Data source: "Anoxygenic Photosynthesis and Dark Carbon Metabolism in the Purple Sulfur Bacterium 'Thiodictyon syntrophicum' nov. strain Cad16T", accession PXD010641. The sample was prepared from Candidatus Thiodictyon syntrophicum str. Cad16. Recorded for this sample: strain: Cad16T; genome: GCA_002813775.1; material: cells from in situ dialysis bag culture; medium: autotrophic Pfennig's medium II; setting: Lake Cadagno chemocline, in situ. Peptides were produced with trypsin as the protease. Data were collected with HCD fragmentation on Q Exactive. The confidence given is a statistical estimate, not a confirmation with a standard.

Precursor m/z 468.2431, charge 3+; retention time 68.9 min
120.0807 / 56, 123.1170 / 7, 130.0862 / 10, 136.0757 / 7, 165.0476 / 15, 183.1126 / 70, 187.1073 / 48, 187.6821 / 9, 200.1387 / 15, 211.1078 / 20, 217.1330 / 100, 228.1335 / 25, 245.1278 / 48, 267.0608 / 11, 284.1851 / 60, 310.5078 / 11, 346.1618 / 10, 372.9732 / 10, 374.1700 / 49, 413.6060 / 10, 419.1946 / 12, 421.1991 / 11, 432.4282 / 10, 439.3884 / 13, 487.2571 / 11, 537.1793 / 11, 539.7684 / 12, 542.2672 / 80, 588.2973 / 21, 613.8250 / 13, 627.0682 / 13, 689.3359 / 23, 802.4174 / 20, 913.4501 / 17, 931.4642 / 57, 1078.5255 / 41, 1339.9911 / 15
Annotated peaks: 542.2672 y6 | 689.3359 y7 | 802.4174 y8 | 931.4642 y9 | 1078.5255 y10 | 539.7684 y10²⁺ | 588.2973 y11²⁺ | 228.1335 b2 | 130.0862 y1-NH3 | 913.4501 y9-H2O | 211.1078 b2-NH3 | 200.1387 a2 | 217.1330 internal-PF-CO | 245.1278 internal-PF | 374.1700 internal-PFE | 487.2571 internal-PFEL | 120.0807 imm F
Leading candidate: LNPFELFGGHGSK [0.99]
Mods: none; Molecular formula: C65H95N17O18; Monoisotopic mass: 1401.7041 Da; Precursor mass error: +2.4 ppm; Share of listed intensity explained: 62%; Backbone bonds with an ion: 6 of 12; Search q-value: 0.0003; Species: Candidatus Thiodictyon; Neutral mass: 1401.707 Da; Order not shown by the fragments: L1-N2, G8-K13